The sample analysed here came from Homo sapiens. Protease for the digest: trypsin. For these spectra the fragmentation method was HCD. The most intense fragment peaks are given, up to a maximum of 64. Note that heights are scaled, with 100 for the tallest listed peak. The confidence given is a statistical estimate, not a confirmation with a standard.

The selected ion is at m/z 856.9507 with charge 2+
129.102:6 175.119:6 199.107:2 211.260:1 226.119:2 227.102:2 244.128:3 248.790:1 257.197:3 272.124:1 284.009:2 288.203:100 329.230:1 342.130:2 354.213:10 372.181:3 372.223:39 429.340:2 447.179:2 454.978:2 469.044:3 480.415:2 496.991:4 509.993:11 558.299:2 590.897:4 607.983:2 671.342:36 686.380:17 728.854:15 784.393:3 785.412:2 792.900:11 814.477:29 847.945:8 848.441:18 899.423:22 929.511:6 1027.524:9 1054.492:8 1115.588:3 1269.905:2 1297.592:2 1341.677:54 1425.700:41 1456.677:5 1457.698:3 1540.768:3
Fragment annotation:
  175.119 y1
  288.203 y2
  686.380 y6
  814.477 y7
  929.511 y8
  1115.588 y9
  558.299 y9^2
  1341.677 y11
  671.342 y11^2
  728.854 y12^2
  792.900 y13^2
  257.197 b2
  372.223 b3
  784.393 b6
  899.423 b7
  1027.524 b8
  1425.700 b12
  354.213 b3-18
  847.945 prec-18^2
  848.441 prec-17^2
  199.107 internal PE-28
  227.102 internal PE
  244.128 internal KD
  342.130 internal DPE
ID: KKDPEWDKPVSDIR [99%]
Monoisotopic mass: 1711.8893 Da | Precursor error: -1.5 ppm | Explained intensity: 86% | Bonds covered: 9 of 13 | Source protein: MARVEL domain-containing protein 2 (MARVELD2, Q8N4S9) | Order taken from the database: P4-E5, P9-D12